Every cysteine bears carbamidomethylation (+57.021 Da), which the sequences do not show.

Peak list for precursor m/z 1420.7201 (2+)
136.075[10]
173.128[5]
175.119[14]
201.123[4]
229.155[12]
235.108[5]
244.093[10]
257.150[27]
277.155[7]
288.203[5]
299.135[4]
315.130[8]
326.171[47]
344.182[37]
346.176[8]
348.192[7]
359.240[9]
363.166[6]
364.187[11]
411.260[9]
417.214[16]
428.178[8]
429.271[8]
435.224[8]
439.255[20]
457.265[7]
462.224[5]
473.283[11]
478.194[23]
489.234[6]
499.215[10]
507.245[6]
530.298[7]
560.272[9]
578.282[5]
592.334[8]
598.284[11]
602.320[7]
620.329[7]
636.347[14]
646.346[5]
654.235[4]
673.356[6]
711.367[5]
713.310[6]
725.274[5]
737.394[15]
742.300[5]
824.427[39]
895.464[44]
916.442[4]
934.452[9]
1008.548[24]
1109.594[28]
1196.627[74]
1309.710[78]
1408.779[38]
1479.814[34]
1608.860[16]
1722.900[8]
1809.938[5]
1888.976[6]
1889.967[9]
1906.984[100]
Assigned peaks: 175.119 = y1, 288.203 = y2, 359.240 = y3, 473.283 = y4, 636.347 = y5, 737.394 = y6, 824.427 = y7, 895.464 = y8, 1008.548 = y9, 1109.594 = y10, 1196.627 = y11, 1309.710 = y12, 1408.779 = y13, 1479.814 = y14, 1608.860 = y15, 1722.900 = y16, 1809.938 = y17, 1906.984 = y18, 257.150 = b2, 344.182 = b3, 457.265 = b4, 620.329 = b5, 934.452 = b8, 1888.976 = y18-H2O, 1889.967 = y18-NH3, 326.171 = b3-H2O, 439.255 = b4-H2O, 602.320 = b5-H2O, 673.356 = b6-H2O, 916.442 = b8-H2O, 229.155 = a2, 429.271 = a4, 592.334 = a5, 173.128 = int SI-CO, 201.123 = int SI, 235.108 = int YA, 244.093 = int QD, 277.155 = int IY, 299.135 = int PSN, 315.130 = int AQD, 346.176 = int SIY-H2O, 348.192 = int IYA, 363.166 = int YAQ, 364.187 = int SIY, 428.178 = int QDPS, 435.224 = int SIYA, 478.194 = int YAQD, 499.215 = int PSNEA, 507.245 = int E[+14.0157]SIY, 598.284 = int PSNEAV, 136.075 = immonium Y
Candidate peptides:
- LE[+14.0157]SIYAQDPSNEAVLSTLASTYNALR, probability 0.90
Modifications: methylation on E2 | Molecular formula: C124H198N32O44 | Share of listed intensity explained: 91% | Backbone bonds with an ion: 22 of 25 | Observed mass: 2839.426 Da | Residues whose order the peaks leave open: L1-E2, A6-D8

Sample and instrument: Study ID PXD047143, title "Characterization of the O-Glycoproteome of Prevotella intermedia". The sample comes from Prevotella intermedia ATCC 25611 = DSM 20706. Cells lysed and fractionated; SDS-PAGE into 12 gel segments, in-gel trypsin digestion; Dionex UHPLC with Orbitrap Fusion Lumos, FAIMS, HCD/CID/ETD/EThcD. Proteolysis was carried out with trypsin. Source instrument: Orbitrap Fusion Lumos.